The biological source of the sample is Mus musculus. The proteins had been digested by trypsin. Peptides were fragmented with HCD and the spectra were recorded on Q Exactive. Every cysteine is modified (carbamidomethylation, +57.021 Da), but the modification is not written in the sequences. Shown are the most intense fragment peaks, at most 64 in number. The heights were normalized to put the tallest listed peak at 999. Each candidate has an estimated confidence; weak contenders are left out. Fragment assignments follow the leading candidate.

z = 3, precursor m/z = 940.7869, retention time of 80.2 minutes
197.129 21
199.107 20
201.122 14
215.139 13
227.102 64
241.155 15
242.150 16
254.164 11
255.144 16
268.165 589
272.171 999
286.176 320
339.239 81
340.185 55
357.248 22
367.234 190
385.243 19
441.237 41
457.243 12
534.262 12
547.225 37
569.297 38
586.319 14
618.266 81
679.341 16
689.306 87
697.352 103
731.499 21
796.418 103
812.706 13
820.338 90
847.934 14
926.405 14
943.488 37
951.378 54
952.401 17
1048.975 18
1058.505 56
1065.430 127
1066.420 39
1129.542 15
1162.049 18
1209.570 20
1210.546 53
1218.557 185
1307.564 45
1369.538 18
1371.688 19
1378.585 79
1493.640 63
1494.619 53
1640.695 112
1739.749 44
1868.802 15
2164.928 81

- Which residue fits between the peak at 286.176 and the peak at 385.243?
  Subtraction gives 99.067, which matches the residue mass of valine (V) (99.068).

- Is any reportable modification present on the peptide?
  Yes, it has a diglycine remnant of ubiquitin on K15.

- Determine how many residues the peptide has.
  Its length is 24 residues.

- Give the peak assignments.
  197.129 = VP internal | 199.107 = PE-CO internal | 201.122 = TV internal | 215.139 = LT internal | 227.102 = PE internal | 255.144 = y(2)-NH3 | 268.165 = b(3)-H2O | 272.171 = y(2) | 286.176 = b(3) | 340.185 = PEL internal | 357.248 = a(4) | 367.234 = b(4)-H2O | 385.243 = b(4) | 441.237 = PELT internal | 457.243 = TQQV internal | 547.225 = y(4) | 569.297 = PELTQ internal | 618.266 = y(5) | 689.306 = y(6) | 697.352 = PELTQQ internal | 820.338 = y(7) | 951.378 = y(8) | 1048.975 = y(17) 2+ | 1065.430 = y(9) | 1209.570 = y(20)-H2O 2+ | 1218.557 = y(20) 2+ | 1307.564 = y(10) | 1378.585 = y(11) | 1493.640 = y(12) | 1640.695 = y(13) | 1739.749 = y(14)

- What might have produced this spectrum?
  * ALTVPELTQQVFDAK[+114.0429]NMMAACDPR [0.99]

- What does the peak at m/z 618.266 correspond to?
  m/z 618.266 represents y(5), namely the last 5 residues (ACDPR), charge 1+.